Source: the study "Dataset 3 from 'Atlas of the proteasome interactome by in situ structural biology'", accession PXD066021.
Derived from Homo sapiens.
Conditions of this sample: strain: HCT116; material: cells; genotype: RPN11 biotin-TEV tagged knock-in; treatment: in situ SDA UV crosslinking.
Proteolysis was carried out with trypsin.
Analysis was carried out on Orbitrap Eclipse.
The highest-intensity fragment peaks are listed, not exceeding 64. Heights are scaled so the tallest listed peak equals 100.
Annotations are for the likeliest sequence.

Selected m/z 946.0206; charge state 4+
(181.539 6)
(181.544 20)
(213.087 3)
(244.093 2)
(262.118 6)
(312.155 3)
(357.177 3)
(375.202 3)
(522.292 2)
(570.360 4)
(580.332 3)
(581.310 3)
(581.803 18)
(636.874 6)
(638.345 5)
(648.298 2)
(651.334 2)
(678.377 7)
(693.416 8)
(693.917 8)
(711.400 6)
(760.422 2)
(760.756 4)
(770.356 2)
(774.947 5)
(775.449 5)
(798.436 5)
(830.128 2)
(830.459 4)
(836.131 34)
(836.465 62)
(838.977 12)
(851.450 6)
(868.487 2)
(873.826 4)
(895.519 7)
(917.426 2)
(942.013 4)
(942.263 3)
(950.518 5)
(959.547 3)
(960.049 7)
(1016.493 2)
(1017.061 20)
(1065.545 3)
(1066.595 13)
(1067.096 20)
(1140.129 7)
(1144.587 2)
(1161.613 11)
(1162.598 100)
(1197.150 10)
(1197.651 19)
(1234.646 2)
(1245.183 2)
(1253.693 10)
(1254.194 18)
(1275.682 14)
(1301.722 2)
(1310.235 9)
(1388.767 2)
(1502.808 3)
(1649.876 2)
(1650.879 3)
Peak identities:
522.292	y4
651.334	y5
851.450	y7
950.518	y8
1065.545	y9
1162.598	y10
581.803	y10(2+)
1275.682	y11
638.345	y11(2+)
1388.767	y12
1502.808	y13
1649.876	y14
570.360	b6
580.332	b11(2+)
636.874	b12(2+)
693.416	b13(2+)
774.947	b14(2+)
838.977	b15(2+)
895.519	b16(2+)
959.547	b17(2+)
1017.061	b18(2+)
678.377	b18(3+)
1066.595	b19(2+)
711.400	b19(3+)
1140.129	b20(2+)
760.422	b20(3+)
1197.150	b21(2+)
798.436	b21(3+)
1253.693	b22(2+)
836.131	b22(3+)
1310.235	b23(2+)
873.826	b23(3+)
1144.587	y10-H2O
830.459	b15-NH3(2+)
1245.183	b22-NH3(2+)
1301.722	b23-NH3(2+)
213.087	int PD
244.093	int QD
262.118	int FN
312.155	int PDV
357.177	int LQD
375.202	int FNL
693.917	b13(2+) 13C
760.756	b20(3+) 13C
775.449	b14(2+) 13C
836.465	b22(3+) 13C
960.049	b17(2+) 13C
1067.096	b19(2+) 13C
1197.651	b21(2+) 13C
1254.194	b22(2+) 13C
1650.879	y14 13C
Assignment: VATGKLPINHQIIYQLQDVFNLLPDVSLQ(deam)EFVK
Est. probability: 0.98
Runners-up: none found
Modifications: deamidation on Q29
Theoretical neutral mass: 3780.0502 Da
Mass error: +0.8 ppm
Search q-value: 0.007
Protein: 26S proteasome non-ATPase regulatory subunit 7 (PSMD7, P51665)
Observed mass: 3780.053 Da
Order not shown by the fragments: V1-L6, P7-Q11, S27-L28, E30-K33